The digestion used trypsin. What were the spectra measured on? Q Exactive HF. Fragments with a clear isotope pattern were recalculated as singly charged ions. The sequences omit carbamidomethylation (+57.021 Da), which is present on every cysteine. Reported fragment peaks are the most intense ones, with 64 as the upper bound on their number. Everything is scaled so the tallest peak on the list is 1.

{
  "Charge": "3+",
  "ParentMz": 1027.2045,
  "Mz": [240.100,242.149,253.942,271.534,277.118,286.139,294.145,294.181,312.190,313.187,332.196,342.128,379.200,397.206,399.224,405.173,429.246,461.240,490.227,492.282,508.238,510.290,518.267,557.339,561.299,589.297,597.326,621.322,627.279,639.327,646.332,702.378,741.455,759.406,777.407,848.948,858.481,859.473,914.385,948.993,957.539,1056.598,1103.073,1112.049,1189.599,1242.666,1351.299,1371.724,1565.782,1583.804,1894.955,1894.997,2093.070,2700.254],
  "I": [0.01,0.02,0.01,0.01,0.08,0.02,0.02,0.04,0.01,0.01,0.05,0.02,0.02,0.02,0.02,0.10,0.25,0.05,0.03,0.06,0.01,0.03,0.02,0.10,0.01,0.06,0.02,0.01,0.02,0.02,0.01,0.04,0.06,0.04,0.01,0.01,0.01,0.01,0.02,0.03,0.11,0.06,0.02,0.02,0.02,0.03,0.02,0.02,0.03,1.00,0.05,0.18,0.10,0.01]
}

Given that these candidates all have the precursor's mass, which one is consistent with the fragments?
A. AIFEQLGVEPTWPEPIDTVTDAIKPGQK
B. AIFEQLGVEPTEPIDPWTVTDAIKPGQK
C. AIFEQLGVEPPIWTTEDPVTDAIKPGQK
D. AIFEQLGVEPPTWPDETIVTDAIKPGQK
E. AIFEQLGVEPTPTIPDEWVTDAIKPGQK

E.

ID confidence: near certain
Identified fragments:
242.149  int. QL
277.118  int. FE
286.139  int. GVE
294.181  int. PTI-18
312.190  int. PTI
332.196  b3
342.128  int. PDE
397.206  int. PTPT
399.224  int. LGVE
405.173  int. FEQ
429.246  y4
461.240  b4
510.290  int. PTPTI
557.339  y5
561.299  a5
589.297  b5
627.279  int. PDEWV
702.378  b6
741.455  y7
759.406  b7
848.948  y15^2+
858.481  b8
957.539  y9
1056.598  y10
1103.073  y20-17^2+
1189.599  y22^2+
1242.666  y11
1371.724  y12
1565.782  y14-18
1583.804  y14
1894.997  y17
2093.070  y19